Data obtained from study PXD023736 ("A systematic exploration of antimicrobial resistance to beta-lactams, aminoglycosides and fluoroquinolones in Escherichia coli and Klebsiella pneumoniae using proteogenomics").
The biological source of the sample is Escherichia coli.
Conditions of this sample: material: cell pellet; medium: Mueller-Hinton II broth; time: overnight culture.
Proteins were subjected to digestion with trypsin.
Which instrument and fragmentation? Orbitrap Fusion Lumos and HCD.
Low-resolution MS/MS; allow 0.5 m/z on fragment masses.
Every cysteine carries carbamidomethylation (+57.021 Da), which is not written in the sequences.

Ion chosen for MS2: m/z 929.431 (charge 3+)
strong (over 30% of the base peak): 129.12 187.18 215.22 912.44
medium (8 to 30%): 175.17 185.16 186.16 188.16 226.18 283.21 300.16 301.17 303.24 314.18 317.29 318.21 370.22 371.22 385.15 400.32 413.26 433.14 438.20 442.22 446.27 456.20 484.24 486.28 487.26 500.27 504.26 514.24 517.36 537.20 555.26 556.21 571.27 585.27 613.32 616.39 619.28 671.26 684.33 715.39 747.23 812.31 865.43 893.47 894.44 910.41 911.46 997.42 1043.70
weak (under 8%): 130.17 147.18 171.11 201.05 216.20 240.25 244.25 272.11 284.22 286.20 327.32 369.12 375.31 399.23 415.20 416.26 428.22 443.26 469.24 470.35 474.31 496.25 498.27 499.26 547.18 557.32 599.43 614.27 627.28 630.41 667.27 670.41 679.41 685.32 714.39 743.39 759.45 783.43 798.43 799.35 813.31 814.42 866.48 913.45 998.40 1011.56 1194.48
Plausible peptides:
* TIVSDGKPQTDNDTGM(+15.99)ISYKDAN(+0.98)GNK | confident
Mods: oxidation on M16 and deamidation on N23 | Calculated mass: 2785.2712 Da | Bonds covered: 13 of 25 | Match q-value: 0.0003
Labelled peaks:
mz,ion
187.18,a2
215.22,b2
129.12,y1-18
684.33,b7-17
318.21,y3
300.16,y3-18
433.14,y4
314.18,b3
514.24,b10^2+
504.26,y5
997.42,y9
619.28,y6
747.23,y7
486.28,y5-18
910.41,y8
1043.70,y19^2+
555.26,b6-18
998.40,y9 isotope
685.32,b7-17 isotope
147.18,y1
498.27,b5-18
798.43,b8
415.20,y4-18
286.20,a3